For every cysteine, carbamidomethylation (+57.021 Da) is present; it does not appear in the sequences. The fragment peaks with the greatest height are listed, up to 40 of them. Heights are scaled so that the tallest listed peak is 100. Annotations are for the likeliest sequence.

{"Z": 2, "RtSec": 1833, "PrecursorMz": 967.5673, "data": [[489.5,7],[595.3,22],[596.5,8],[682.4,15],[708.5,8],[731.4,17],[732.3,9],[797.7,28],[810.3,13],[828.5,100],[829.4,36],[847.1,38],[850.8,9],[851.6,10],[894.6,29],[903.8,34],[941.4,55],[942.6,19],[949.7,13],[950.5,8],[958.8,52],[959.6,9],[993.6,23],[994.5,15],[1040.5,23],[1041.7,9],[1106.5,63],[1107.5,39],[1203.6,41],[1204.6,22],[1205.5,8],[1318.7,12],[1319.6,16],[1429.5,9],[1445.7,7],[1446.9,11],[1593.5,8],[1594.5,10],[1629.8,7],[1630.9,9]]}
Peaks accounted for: {"y5": 489.5, "y8": 828.5, "y9": 941.4, "y10": 1040.5, "y12": 1318.7, "y13": 1446.9, "y14++": 797.7, "y15++": 847.1, "b8": 993.6, "b9": 1106.5, "b12": 1445.7, "b14": 1629.8, "b6 or y7": 731.4, "b7 or b16++": 894.6, "y11 or b10": 1203.6, "precursor-H2O++": 958.8, "y8 iso1": 829.4, "y9 iso1": 942.6, "b8 iso1": 994.5, "b9 iso1": 1107.5}
Rank 1: IKVFQDYVLPNKALASK [99%]
Mods: none
Formula: C91H148N22O24
Calculated mass: 1933.1037 Da
Mass error: +8.5 ppm
Bond coverage: 9 of 16
From protein: Lipoprotein (lp_2350, F9UQQ2)
Measured neutral mass: 1933.120 Da
Stretches of unproven order: I1-K2, D6-Y7, P10-K12, A13-L14, A15-K17

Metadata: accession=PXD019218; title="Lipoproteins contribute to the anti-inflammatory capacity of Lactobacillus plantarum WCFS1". Taxon: Lactiplantibacillus plantarum WCFS1. Culture supernatant proteins TCA-precipitated, SDS-PAGE, five gel slices per sample, in-gel trypsin digestion, C18 cleanup, nanoLC (EASY-nLC) on LTQ Orbitrap XL, label-free quantitation. Experimental condition: strain: WCFS1; material: culture supernatant proteins; medium: chemically defined medium; extract: TCA precipitation, SDS-PAGE gel slices; genotype: lgt deletion mutant; fraction: gel slice 5. The enzyme used for digestion was trypsin. Fragmentation type: CID. The fragment scans are low resolution (about ±0.5 m/z).